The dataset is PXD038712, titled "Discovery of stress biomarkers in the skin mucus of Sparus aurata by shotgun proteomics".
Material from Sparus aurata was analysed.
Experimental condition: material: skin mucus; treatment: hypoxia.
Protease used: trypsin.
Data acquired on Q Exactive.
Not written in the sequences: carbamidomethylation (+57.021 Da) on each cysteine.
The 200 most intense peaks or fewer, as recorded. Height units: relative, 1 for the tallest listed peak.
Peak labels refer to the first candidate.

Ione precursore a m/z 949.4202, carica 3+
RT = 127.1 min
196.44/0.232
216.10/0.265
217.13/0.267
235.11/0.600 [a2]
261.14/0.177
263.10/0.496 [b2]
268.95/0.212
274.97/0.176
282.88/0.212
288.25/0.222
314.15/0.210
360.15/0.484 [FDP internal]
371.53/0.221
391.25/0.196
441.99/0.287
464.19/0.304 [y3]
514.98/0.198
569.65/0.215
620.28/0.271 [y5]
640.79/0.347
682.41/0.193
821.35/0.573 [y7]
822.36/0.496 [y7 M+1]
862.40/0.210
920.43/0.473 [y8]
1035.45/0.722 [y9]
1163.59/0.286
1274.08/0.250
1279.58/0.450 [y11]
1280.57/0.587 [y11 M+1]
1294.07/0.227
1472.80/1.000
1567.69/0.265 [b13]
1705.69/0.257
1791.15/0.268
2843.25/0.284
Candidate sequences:
- DFLTSKPEEEEFDPFDVNSGVECR: 0.90
Modified residues: only the fixed ones; Molecular formula: C123H180N30O46S; Calculated monoisotopic mass: 2845.2389 Da; Mass error: -0.0 ppm; Intensity explained: 47%